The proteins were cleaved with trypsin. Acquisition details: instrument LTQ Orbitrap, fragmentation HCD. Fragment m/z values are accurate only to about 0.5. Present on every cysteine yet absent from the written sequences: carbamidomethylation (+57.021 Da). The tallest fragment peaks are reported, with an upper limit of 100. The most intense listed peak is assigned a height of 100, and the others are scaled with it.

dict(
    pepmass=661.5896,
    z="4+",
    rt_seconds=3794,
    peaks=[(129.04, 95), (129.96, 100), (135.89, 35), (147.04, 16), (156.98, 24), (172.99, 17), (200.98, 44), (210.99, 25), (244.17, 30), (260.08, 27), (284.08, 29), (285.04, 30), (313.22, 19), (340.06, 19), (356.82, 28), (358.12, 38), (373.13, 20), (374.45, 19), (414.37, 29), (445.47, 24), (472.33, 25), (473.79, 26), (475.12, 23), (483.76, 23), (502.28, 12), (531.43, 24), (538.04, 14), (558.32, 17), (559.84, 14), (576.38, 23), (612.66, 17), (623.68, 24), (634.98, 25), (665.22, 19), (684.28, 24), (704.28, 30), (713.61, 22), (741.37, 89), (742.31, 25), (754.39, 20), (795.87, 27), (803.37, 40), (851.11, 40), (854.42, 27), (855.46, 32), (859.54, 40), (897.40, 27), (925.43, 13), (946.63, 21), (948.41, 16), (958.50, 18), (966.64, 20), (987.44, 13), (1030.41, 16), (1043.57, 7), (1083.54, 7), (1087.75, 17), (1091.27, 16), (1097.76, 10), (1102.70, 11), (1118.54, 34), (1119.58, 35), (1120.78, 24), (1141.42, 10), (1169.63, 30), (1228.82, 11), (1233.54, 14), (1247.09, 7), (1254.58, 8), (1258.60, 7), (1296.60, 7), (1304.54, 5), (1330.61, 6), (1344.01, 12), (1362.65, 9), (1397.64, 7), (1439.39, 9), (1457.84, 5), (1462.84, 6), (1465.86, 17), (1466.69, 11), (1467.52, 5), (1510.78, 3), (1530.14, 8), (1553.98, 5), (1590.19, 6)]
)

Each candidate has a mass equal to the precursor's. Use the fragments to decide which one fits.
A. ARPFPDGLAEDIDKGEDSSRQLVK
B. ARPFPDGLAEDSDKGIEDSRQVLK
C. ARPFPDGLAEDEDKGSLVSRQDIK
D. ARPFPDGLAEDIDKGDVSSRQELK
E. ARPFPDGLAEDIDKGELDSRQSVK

D, that is, ARPFPDGLAEDIDKGDVSSRQELK.

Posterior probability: 99%
Matched peaks: {"129.04": "y1-H2O+", "741.37": "b7+", "851.11": "y15-H2O++", "1118.54": "y10+", "1169.63": "b11+", "260.08": "y2+", "795.87": "y14++ or b22+++", "854.42": "b8+", "473.79": "y8++", "472.33": "b4+", "742.31": "b7+ 13C", "531.43": "y9++", "684.28": "b6+", "946.63": "y8+", "754.39": "b14-H2O++", "147.04": "y1+", "559.84": "y10++", "925.43": "b9+", "1043.57": "y9-H2O+", "1397.64": "b13+", "1457.84": "y13-NH3+"}